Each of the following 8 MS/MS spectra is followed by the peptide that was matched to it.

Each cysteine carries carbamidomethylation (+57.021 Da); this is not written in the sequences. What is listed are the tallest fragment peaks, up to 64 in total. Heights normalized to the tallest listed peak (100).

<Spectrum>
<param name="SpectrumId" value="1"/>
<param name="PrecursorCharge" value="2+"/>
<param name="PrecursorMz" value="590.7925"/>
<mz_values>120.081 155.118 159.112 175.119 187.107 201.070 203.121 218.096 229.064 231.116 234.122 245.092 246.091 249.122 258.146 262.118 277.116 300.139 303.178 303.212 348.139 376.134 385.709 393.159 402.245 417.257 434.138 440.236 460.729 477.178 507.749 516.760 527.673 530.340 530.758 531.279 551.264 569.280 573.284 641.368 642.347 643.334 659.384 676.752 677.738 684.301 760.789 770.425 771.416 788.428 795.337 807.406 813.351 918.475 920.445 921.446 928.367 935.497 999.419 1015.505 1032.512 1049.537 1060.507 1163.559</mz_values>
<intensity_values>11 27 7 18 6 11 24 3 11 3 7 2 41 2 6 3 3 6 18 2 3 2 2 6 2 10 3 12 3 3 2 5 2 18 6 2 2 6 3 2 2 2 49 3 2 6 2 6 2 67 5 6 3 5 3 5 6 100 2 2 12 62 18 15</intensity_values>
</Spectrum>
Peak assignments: 303.212 y2 +RK, 417.257 y3 +N, 530.340 y4 +L, 659.384 y5 +E, 788.428 y6 +E, 935.497 y7 +F, 1049.537 y8 +N, 246.091 b2 +MN, 393.159 b3 +F, 641.368 y5-H2O, 385.709 y6-H2O^2, 918.475 y7-NH3, 1032.512 y8-NH3, 516.760 y8-NH3^2, 229.064 b2-NH3, 376.134 b3-NH3, 218.096 a2, 234.122 int. NF-CO, 249.122 int. FE-CO, 262.118 int. NF, 277.116 int. FE, 120.081 imm(F)
Suggested sequence: MNFEELNRK - very high, 99%

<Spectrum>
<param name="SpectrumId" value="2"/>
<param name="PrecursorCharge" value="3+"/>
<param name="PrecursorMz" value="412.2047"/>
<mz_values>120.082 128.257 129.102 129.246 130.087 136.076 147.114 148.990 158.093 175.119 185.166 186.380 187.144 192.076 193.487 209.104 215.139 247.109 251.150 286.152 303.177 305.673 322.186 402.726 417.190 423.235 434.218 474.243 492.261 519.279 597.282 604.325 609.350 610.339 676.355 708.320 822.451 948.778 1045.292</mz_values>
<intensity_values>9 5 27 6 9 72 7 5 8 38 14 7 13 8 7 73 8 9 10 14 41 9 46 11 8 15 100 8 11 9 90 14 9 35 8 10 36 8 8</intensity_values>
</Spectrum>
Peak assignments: 175.119 y1 +R, 303.177 y2 +Q, 434.218 y3 +M, 597.282 y4 +Y, 209.104 b2 +AH, 322.186 b3 +L, 423.235 b4 +T, 158.093 y1-NH3, 286.152 y2-NH3, 417.190 y3-NH3, 708.320 y5-NH3, 492.261 b5-H2O, 187.144 int. LT-CO, 215.139 int. LT, 251.150 int. HL, 136.076 imm(Y)
Suggested sequence: AHLTSQYMQR - very high, 99%

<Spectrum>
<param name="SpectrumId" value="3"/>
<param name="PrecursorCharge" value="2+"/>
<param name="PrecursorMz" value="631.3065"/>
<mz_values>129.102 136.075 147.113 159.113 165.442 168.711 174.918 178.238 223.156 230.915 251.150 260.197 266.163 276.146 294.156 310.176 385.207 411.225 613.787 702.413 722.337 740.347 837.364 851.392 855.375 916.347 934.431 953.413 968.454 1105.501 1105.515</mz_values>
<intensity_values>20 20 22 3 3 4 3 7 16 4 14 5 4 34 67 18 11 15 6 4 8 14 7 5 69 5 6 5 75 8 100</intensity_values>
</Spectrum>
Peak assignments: 147.113 y1 +K, 310.176 y2 +Y, 411.225 y3 +T, 740.347 y6 +EAE, 855.375 y7 +D, 968.454 y8 +I, 1105.515 y9 +H, 294.156 b3 +GVH, 851.392 b8, 837.364 y7-H2O, 276.146 b3-H2O, 934.431 b9-H2O, 129.102 a2, 266.163 a3, 223.156 int. HI-CO, 251.150 int. HI, 136.075 imm(Y)
Suggested sequence: GVHIDEAETYK - very high, 99%

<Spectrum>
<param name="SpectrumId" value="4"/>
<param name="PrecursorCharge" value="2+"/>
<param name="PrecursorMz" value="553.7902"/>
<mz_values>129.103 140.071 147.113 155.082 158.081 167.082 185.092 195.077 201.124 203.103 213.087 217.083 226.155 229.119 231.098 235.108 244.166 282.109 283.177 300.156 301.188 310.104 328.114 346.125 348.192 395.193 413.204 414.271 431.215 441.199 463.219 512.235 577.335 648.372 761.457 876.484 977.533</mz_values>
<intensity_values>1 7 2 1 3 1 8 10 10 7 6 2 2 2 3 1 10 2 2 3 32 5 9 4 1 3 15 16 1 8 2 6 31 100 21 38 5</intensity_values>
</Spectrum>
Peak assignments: 147.113 y1 +K, 244.166 y2 +P, 301.188 y3 +G, 414.271 y4 +I, 577.335 y5 +Y, 648.372 y6 +A, 761.457 y7 +I, 876.484 y8 +D, 977.533 y9 +T, 231.098 b2 +ET, 346.125 b3 +D, 129.103 y1-H2O, 226.155 y2-H2O, 283.177 y3-H2O, 213.087 b2-H2O, 328.114 b3-H2O, 441.199 b4-H2O, 512.235 b5-H2O, 203.103 a2, 155.082 int. GP, 201.124 int. DI-CO, 217.083 int. TD, 229.119 int. DI, 235.108 int. AY, 300.156 int. DIA, 348.192 int. IAY, 463.219 int. DIAY
Suggested sequence: ETDIAYIGPK - very high, 99%

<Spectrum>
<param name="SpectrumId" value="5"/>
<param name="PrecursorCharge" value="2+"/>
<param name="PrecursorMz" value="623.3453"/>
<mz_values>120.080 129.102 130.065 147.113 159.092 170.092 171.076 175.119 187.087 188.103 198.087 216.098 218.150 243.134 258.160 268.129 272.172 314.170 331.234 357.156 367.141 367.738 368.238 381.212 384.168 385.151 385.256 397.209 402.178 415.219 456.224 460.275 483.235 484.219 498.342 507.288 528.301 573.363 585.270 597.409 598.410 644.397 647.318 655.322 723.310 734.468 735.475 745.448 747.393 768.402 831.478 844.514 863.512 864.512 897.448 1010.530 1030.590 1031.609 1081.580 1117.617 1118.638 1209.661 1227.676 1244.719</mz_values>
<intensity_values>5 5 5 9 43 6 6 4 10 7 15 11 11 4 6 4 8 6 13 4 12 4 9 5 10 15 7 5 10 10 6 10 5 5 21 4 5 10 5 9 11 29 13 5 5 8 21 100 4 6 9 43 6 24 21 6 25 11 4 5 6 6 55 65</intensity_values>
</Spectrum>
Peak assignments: 147.113 y1 +K, 218.150 y2 +A, 331.234 y3 +L, 460.275 y4 +E, 573.363 y5 +L, 644.397 y6 +A, 745.448 y7 +T, 844.514 y8 +V, 1030.590 y9 +W, 1117.617 y10 +S, 216.098 b2 +QS, 402.178 b3 +W, 129.102 y1-H2O, 507.288 y9-NH3^2, 198.087 b2-H2O, 384.168 b3-H2O, 385.151 b3-NH3, 483.235 b4-H2O, 484.219 b4-NH3, 585.270 b5-NH3, 655.322 b6-H2O, 768.402 b7-H2O, 897.448 b8-H2O, 1010.530 b9-H2O, 188.103 a2, 243.134 int. LE, 314.170 int. ALE, 415.219 int. TALE, 159.092 imm(W)
Suggested sequence: QSWVTALELAK - very high, 99%

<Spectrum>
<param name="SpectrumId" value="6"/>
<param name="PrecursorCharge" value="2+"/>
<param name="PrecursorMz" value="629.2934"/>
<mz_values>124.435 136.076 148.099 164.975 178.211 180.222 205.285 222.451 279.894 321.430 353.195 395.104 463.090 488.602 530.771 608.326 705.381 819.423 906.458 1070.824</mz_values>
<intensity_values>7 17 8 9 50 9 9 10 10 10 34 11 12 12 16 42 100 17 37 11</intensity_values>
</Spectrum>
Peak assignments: 608.326 y6, 705.381 y7 +P, 353.195 y7^2, 819.423 y8 +N, 906.458 y9 +S, 136.076 imm(Y)
Suggested sequence: GMYSNPPAHGAR - high, 90%

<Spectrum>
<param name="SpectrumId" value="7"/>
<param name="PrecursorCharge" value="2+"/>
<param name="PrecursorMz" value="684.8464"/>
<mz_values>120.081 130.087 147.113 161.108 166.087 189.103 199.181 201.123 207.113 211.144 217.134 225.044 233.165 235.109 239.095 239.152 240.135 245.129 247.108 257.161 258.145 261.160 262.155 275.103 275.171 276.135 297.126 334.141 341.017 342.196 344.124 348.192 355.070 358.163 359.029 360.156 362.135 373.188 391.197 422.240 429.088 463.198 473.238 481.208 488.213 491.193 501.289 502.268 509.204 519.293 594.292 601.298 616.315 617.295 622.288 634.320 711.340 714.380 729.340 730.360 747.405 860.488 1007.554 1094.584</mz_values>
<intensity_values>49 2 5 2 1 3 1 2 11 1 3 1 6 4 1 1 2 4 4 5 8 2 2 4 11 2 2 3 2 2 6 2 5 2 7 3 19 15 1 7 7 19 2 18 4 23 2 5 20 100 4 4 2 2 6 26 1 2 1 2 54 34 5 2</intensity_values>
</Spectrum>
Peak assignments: 147.113 y1 +K, 275.171 y2 +Q, 422.240 y3 +F, 519.293 y4 +P, 634.320 y5 +D, 747.405 y6 +L, 860.488 y7 +I, 1007.554 y8 +F, 1094.584 y9 +S, 275.103 b2 +[-17.0265]-QY, 362.135 b3 +S, 509.204 b4 +F, 622.288 b5 +I, 130.087 y1-NH3, 257.161 y2-H2O, 258.145 y2-NH3, 502.268 y4-NH3, 616.315 y5-H2O, 617.295 y5-NH3, 344.124 b3-H2O, 491.193 b4-H2O, 247.108 a2, 334.141 a3, 481.208 a4, 594.292 a5, 207.113 int. SF-CO, 217.134 int. PF-CO, 233.165 int. FI-CO, 235.109 int. SF, 245.129 int. PF, 261.160 int. FI, 276.135 int. FQ, 348.192 int. SFI, 360.156 int. DPF, 373.188 int. PFQ, 473.238 int. LDPF, 488.213 int. DPFQ, 120.081 imm(F)
Suggested sequence: [-17.0265]-QYSFILDPFQK - very high, 99%

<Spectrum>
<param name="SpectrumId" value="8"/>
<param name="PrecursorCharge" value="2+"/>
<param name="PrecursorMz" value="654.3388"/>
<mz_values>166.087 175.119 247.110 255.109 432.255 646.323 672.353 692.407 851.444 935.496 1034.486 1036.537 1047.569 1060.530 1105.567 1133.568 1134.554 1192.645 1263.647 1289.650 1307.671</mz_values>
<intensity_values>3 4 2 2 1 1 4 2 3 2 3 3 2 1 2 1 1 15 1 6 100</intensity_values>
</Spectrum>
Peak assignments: 175.119 y1 +R, 432.255 y4 +SAV, 692.407 y6 +FI, 935.496 y8 +NE, 1036.537 y9 +T, 1192.645 y10 +R, 1034.486 b9, 1133.568 b10 +V, 255.109 b2-NH3, 1105.567 a10, 1307.671 precursor
Suggested sequence: DRTNEFISAVR - very high, 99%

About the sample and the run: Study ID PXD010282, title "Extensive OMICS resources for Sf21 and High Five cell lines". Species in the dataset: Spodoptera frugiperda and Trichoplusia ni. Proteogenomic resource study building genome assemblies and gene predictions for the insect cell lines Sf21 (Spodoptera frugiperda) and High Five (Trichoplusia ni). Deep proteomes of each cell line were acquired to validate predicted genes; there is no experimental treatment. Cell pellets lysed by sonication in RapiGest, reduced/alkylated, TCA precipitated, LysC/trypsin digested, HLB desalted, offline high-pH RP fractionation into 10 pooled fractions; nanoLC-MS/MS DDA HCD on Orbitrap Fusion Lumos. Digested with trypsin. Fragments with a clear isotope pattern were recalculated as singly charged ions.